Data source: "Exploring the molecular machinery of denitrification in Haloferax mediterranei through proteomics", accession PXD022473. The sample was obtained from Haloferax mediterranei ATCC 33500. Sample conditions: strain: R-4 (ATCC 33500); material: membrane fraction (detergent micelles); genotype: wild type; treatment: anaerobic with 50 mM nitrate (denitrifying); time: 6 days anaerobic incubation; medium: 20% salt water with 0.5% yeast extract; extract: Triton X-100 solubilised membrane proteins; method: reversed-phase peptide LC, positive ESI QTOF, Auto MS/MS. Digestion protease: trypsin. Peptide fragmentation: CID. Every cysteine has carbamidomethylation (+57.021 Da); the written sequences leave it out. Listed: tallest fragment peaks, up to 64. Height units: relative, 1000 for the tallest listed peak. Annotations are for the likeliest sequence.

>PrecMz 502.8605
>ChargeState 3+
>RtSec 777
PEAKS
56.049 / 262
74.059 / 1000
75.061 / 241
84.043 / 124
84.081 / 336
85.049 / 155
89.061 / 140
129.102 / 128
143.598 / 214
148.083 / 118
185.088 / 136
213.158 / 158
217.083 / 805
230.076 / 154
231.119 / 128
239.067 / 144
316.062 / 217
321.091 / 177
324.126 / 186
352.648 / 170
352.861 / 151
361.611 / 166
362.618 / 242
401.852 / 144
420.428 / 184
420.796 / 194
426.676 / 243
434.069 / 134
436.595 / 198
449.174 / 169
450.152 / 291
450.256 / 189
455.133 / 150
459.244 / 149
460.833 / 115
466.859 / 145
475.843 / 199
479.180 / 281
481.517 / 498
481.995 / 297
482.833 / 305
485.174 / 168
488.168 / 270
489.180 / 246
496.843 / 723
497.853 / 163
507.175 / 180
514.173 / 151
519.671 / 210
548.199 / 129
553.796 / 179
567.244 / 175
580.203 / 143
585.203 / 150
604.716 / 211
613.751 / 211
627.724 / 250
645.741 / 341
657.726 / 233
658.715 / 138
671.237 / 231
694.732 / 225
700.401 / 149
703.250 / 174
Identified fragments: none
Peptide candidates: none found
Observed mass: 1505.560 Da